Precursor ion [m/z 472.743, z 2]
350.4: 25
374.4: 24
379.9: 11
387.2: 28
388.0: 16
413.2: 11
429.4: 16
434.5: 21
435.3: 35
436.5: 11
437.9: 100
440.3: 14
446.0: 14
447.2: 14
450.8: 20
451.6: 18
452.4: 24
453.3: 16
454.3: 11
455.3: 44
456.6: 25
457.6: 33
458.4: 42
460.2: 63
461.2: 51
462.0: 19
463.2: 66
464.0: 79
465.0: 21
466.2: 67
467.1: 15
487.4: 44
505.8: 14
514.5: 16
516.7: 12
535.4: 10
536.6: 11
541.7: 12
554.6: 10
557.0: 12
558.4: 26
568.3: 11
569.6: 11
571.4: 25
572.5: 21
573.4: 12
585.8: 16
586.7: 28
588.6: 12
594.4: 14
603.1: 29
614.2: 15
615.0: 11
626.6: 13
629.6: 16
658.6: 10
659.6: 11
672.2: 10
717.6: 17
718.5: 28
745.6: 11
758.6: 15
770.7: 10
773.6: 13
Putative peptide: GEEAAIQAR
ID confidence: 98%
Bond coverage: 5 of 8; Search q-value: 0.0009
Annotated peaks:
| m/z | ion |
|---|---|
| 374.4 | y3 |
| 387.2 | b4 |
| 440.3 | b5-H2O |
| 458.4 | b5 |
| 464.0 | prec-H2O^2 |
| 487.4 | y4 |
| 558.4 | y5 |
| 571.4 | b6 |
| 629.6 | y6 |
| 758.6 | y7 |

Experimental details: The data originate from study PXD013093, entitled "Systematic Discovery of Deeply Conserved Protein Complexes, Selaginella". The sample was prepared from Selaginella moellendorffii. The sample: run type: fraction series; material: green tissue; extract: native protein extract, size exclusion chromatography; fraction: SEC fraction 23. The proteins had been digested by trypsin. These spectra were measured on Orbitrap Fusion Lumos. Low-resolution MS/MS; allow 0.5 m/z on fragment masses.